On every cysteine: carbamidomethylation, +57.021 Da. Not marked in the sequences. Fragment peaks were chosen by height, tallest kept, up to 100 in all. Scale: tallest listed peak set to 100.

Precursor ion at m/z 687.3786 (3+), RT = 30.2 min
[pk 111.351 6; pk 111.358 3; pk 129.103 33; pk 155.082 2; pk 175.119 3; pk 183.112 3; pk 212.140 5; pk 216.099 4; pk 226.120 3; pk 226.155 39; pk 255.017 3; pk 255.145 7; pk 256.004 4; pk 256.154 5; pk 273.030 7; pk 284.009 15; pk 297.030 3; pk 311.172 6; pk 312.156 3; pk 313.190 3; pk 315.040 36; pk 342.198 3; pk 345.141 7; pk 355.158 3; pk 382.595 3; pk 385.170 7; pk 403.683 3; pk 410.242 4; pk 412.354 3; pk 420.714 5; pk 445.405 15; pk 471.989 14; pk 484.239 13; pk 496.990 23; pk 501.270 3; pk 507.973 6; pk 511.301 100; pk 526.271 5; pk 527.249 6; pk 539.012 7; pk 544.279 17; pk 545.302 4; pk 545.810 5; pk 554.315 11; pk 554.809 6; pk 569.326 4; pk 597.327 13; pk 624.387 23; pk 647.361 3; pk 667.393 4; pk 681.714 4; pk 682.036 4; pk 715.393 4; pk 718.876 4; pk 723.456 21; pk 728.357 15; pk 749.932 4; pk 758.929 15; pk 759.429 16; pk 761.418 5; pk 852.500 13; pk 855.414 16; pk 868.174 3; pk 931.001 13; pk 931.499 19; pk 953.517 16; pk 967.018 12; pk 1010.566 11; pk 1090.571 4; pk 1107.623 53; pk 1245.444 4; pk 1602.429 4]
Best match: KASQEPSPKPGTEVIPAAPR
Reliability: 0.99
Mods: none | Molecular formula: C90H150N26O29 | Calculated mass: 2059.1062 Da | Mass error: +3.8 ppm | Intensity explained: 60% | Protein match: FLYWCH family member 2 (FLYWCH2, Q96CP2) | Species: Homo sapiens | Measured neutral mass: 2059.114 Da | Residues whose order the peaks leave open: K1-A2, S3-E5, P6-S7, P8-K9, G11-T12, P16-P19
Labelled peaks: y1 +R = 175.119, y5 = 511.301, y5 2+ = 256.154, y6 +I = 624.387, y7 +V = 723.456, y8 +E = 852.500, y10 +GT = 1010.566, y11 +P = 1107.623, y11 2+ = 554.315, y15 2+ = 758.929, y18 2+ +SQE = 931.001, b5 = 544.279, b7 +PS = 728.357, b9 +PK = 953.517, b14 2+ = 718.876, y2-NH3 = 255.145, y11-H2O 2+ = 545.302, y11-NH3 2+ = 545.810, y15-H2O 2+ = 749.932, b2-NH3 = 183.112, b5-H2O = 526.271, b5-NH3 = 527.249, b11-NH3 = 1090.571, parent-NH3 3+ = 681.714, internal-PG = 155.082, internal-SQ = 216.099, internal-PK = 226.155, internal-SPK = 313.190, internal-SQE = 345.141, internal-PSPK = 410.242, internal-PGTEVI = 597.327, y15 2+ iso1 = 759.429, y18 2+ iso1 = 931.499

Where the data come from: Sample: Homo sapiens. Tandem mass spectra were obtained by HCD.